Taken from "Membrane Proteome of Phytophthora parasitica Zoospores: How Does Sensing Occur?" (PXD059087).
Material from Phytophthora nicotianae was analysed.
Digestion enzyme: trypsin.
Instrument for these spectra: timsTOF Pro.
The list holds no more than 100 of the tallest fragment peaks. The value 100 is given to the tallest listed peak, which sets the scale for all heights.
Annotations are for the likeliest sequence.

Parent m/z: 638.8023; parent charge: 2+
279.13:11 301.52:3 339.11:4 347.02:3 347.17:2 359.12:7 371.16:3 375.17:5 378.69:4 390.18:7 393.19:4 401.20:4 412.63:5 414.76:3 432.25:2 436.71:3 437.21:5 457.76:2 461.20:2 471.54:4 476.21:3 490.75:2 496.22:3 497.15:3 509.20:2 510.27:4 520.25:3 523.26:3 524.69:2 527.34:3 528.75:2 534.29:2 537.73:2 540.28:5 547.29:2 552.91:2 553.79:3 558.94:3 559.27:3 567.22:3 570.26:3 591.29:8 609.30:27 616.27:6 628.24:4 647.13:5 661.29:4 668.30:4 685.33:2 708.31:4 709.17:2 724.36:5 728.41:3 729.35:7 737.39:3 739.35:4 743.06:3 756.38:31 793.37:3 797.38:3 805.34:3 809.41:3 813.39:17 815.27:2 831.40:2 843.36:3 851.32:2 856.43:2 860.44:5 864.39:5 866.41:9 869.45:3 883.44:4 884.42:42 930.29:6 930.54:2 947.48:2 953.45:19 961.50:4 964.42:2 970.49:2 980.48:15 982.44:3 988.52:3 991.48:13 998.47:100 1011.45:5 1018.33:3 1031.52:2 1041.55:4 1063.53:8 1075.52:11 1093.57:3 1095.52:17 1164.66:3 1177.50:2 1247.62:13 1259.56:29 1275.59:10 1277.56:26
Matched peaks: 279.13: y(2); 668.30: y(6); 739.35: y(7); 437.21: b(4); 609.30: b(6); 756.38: b(7); 378.69: b(7)++; 813.39: b(8); 884.42: b(9); 998.47: b(10); 1095.52: b(11); 375.17: y(3)-H2O; 520.25: b(5)-H2O; 591.29: b(6)-H2O; 866.41: b(9)-H2O; 856.43: a(9); 347.17: internal-AFGA
Candidate peptides:
  HDIATAFGANPY	firm
Formula: C58H81N15O18
Explained intensity: 43%
Backbone bonds with an ion: 8 of 11
Measured neutral mass: 1275.590 Da
Residues the ladder does not order: H1-A4